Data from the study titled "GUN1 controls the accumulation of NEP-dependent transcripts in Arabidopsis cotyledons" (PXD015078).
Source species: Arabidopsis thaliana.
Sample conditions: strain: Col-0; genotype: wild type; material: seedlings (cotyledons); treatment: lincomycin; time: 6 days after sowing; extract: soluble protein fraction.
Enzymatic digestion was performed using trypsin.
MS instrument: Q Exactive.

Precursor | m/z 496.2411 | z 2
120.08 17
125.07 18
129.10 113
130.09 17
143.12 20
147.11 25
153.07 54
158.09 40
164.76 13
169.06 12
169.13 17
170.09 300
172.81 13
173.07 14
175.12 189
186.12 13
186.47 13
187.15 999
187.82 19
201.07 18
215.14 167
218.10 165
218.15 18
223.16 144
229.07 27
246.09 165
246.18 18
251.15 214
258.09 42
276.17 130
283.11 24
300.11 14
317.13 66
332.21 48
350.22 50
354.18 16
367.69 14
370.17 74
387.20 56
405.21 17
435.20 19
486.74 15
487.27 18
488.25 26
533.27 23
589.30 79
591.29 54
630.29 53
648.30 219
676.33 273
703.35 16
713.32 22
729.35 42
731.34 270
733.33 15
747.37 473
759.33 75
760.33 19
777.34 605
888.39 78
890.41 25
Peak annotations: 158.09 [y1-NH3], 175.12 [y1], 187.15 [a2], 215.14 [b2], 276.17 [y2], 387.20 [y3-H2O], 405.21 [y3], 533.27 [y4], 630.29 [y5-H2O], 648.30 [y5], 759.33 [y6-H2O], 777.34 [y6]
Candidates, best first:
1. TLES[Formyl]QETR: very likely, 90%
Mods: formylation on S4; Precursor mass error: +5.9 ppm; Bond coverage: 6 of 7; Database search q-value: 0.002; Stretches of unproven order: T1-L2